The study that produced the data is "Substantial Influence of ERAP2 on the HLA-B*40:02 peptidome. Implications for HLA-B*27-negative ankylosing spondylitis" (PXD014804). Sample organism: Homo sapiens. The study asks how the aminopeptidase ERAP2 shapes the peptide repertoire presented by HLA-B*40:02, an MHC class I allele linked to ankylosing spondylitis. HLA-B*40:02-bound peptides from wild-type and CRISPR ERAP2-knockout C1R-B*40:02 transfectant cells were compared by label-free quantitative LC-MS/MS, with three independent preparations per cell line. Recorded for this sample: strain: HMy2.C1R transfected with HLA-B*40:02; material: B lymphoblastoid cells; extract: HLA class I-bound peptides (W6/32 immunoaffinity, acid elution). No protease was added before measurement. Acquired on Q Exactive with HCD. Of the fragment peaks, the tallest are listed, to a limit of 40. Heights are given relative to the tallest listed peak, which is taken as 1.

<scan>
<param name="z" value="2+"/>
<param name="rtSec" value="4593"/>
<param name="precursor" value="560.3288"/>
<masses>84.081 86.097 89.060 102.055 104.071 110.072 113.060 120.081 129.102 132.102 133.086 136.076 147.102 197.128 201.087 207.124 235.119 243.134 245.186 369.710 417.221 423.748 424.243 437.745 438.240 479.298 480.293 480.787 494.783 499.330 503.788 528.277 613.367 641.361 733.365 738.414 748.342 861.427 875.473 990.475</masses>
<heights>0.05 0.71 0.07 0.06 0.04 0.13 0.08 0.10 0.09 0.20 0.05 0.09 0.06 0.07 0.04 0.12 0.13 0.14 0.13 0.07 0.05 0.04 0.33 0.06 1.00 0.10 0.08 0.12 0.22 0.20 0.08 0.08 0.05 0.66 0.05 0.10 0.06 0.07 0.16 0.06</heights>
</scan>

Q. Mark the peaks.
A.
mz,ion
132.10,y(1) +L
245.19,y(2) +L
479.30,y(4) +PH
528.28,b(4)
641.36,b(5) +L
738.41,b(6) +P
369.71,b(6)^2+
875.47,b(7) +H
438.24,b(7)^2+
494.78,b(8)^2+ +L
613.37,a(5)
207.12,int. PH-CO
235.12,int. PH
243.13,int. EL
86.10,immonium L/I
102.06,immonium E
110.07,immonium H

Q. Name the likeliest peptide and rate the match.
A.
#1 REELLPHLL (99%)

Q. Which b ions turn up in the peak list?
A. b4, b5, b6, b7 and b8.

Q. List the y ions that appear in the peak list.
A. y1, y2 and y4.

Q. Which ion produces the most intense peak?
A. For m/z 438.240, the assignment is b(7)^2+: the first 7 residues (REELLPH), charge 2+.